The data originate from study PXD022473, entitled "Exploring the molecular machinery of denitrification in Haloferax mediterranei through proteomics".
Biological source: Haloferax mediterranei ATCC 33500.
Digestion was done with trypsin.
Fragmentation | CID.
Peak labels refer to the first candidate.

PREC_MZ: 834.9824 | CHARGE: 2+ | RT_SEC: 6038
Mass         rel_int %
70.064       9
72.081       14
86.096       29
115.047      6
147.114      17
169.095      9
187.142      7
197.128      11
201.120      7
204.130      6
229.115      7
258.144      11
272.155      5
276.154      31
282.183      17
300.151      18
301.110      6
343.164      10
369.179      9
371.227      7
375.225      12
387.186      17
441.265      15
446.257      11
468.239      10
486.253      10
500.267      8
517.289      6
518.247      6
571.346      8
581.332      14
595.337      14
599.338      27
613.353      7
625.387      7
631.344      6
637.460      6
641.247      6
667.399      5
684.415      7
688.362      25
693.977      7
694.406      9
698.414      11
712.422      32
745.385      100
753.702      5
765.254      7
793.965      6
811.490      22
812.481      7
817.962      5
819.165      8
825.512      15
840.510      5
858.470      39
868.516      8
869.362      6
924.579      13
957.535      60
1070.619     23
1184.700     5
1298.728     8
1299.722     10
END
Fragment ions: 147.114 [y1 +K] | 276.154 [y2 +E] | 375.225 [y3 +V] | 446.257 [y4 +A] | 517.289 [y5 +A] | 631.344 [y6 +N] | 688.362 [y7 +G] | 745.385 [y8 +G] | 858.470 [y9 +L] | 957.535 [y10 +V] | 1070.619 [y11 +I] | 1298.728 [y13 +DL] | 371.227 [b4] | 486.253 [b5 +D] | 599.338 [b6 +L] | 712.422 [b7 +I] | 811.490 [b8 +V] | 924.579 [b9 +L] | 258.144 [y2-H2O] | 500.267 [y5-NH3] | 169.095 [b2-H2O] | 282.183 [b3-H2O] | 468.239 [b5-H2O] | 581.332 [b6-H2O] | 694.406 [b7-H2O] | 571.346 [a6] | 387.186 [internal-SLAD] | 72.081 [immonium V] | 86.096 [immonium L/I] | 1299.722 [y13 isotope]
Proposed sequence: VSLADLIVLGGNAAVEK 0.99
Chemical formula: C74H129N19O24
Monoisotopic mass: 1667.9458 Da
Precursor error: +2.7 ppm
Explained intensity: 69%
Backbone bonds with an ion: 13 of 16
Protein match: Catalase-peroxidase (perA, I3R5Q4)
Organism: Haloferax mediterranei
Neutral mass: 1667.950 Da
Order not fixed by the main ion series: V1-A4